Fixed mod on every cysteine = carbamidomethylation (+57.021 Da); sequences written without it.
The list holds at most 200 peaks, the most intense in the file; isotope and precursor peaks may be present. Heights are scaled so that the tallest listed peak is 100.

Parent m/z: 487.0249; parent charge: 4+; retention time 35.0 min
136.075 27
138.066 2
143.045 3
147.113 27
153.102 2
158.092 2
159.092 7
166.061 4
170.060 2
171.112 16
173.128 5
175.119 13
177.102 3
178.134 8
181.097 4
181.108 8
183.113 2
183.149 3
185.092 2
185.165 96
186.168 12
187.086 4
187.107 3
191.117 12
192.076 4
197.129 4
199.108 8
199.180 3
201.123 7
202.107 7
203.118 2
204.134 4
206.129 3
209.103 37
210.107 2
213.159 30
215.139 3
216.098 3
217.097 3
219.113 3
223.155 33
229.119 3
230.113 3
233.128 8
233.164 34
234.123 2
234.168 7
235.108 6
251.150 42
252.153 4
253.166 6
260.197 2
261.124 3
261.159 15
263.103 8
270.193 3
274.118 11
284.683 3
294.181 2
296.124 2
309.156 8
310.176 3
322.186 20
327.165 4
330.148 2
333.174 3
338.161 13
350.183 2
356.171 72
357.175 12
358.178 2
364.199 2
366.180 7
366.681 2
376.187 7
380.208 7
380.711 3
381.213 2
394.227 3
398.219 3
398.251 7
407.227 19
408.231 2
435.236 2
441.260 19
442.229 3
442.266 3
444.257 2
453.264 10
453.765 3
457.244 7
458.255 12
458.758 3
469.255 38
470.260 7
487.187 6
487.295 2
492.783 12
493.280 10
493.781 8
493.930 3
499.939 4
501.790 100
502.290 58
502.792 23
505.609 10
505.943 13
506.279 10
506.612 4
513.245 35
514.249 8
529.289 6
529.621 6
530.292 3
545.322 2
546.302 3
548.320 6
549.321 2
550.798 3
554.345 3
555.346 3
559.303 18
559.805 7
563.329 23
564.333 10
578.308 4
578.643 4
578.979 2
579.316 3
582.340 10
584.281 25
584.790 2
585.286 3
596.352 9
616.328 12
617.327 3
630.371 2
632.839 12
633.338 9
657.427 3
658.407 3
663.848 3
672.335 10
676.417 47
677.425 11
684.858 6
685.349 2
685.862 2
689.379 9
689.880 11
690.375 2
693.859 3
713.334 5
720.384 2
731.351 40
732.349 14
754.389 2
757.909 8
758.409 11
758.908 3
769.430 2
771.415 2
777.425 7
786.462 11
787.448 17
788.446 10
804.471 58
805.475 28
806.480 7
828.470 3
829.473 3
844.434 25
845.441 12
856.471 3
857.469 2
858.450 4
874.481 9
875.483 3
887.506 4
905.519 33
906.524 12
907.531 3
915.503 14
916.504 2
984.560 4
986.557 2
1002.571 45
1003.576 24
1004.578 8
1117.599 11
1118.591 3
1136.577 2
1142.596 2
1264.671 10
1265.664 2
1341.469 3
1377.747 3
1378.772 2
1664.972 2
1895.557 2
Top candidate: VLFAHLFDPTQLRPYK
ID confidence: confident, 99%
Mods: none
Measured neutral mass: 1944.070 Da
Fragment annotation:
501.790 → y8²⁺
185.165 → a2
356.171 → int(FAH)
502.290 → y8²⁺+i
804.471 → y6
676.417 → y5
1002.571 → y8
251.150 → int(HL)
469.255 → int(LFAH)
209.103 → int(AH)
513.245 → int(HLFD)
233.164 → int(LF-CO)
905.519 → y7
223.155 → int(HL-CO)
213.159 → b2
805.475 → y6+i
136.075 → immonium Y
147.113 → y1
1003.576 → y8+i
502.792 → y8²⁺+2i
563.329 → y4
322.186 → int(AHL)
407.227 → y3
559.303 → y9²⁺
787.448 → y6-NH3
171.112 → int(PT-CO)
261.159 → int(LF)
505.943 → y12³⁺+i
186.168 → a2+i
492.783 → y8-H2O²⁺
357.175 → int(FAH)+i
191.117 → int(FA-CO)
632.839 → y10²⁺
906.524 → y7+i
758.409 → y12²⁺+i
689.880 → y11²⁺+i
677.425 → y5+i
1117.599 → y9
506.279 → y12³⁺+2i
788.446 → y6-NH3+i
505.609 → y12³⁺
564.333 → y4+i
1264.671 → y10
453.264 → y7²⁺
633.338 → y10²⁺+i
596.352 → int(PTQLR)
689.379 → y11²⁺
514.249 → int(HLFD)+i
233.128 → int(PY-CO)
181.108 → int(AH-CO)
1004.578 → y8+2i
263.103 → int(FD)
757.909 → y12²⁺
309.156 → int(PTQ-H2O)
199.108 → int(PT)
376.187 → int(LFD)
470.260 → int(LFAH)+i
398.251 → int(QLR)
234.168 → int(LF-CO)+i
559.805 → y9²⁺+i
806.480 → y6+2i
529.289 → y13³⁺
235.108 → int(FD-CO)
529.621 → y13³⁺+i
252.153 → int(HL)+i
578.308 → y14³⁺
984.560 → y8-H2O
887.506 → y7-H2O
506.612 → y12³⁺+3i
181.097 → int(PT-H2O)
327.165 → int(PTQ)
578.643 → y14³⁺+i
858.450 → y14-NH3²⁺
310.176 → y2
394.227 → y6-NH3²⁺
907.531 → y7+2i
270.193 → int(LR)
829.473 → b7+i
453.765 → y7²⁺+i
1377.747 → y11
828.470 → b7
398.219 → int(HLF)
546.302 → y4-NH3
261.124 → int(PY)
219.113 → int(FA)
230.113 → int(TQ)
579.316 → y14³⁺+3i
758.908 → y12²⁺+2i
358.178 → int(FAH)+2i
444.257 → y7-H2O²⁺
545.322 → y4-H2O
408.231 → y3+i
578.979 → y14³⁺+2i
210.107 → int(AH)+i
1265.664 → y10+i

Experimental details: Proteolysis was carried out with trypsin. Instrument: Q Exactive (fragmentation by HCD).